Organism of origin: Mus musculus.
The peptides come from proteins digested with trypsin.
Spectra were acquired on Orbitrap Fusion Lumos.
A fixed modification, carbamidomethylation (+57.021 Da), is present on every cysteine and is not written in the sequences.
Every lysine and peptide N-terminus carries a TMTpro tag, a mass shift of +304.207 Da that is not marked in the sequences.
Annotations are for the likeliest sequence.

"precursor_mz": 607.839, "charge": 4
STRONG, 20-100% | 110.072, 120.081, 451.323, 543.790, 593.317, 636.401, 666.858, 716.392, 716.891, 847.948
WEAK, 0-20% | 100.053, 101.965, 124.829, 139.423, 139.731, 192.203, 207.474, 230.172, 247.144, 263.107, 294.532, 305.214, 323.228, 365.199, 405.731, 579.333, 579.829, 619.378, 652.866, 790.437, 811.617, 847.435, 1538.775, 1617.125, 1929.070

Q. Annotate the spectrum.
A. 451.323 = y1, 636.401 = y3, 405.731 = b4^2, 543.790 = b6^2, 593.317 = b7^2, 666.858 = b8^2, 716.392 = b9^2, 847.435 = b11^2, 619.378 = y3-NH3, 247.144 = int VF, 110.072 = immonium H, 120.081 = immonium F, 305.214 = intact tag, 716.891 = b9^2 isotope

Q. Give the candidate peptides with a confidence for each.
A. HRPDFEVFVFDVGQK
Match confidence: 0.99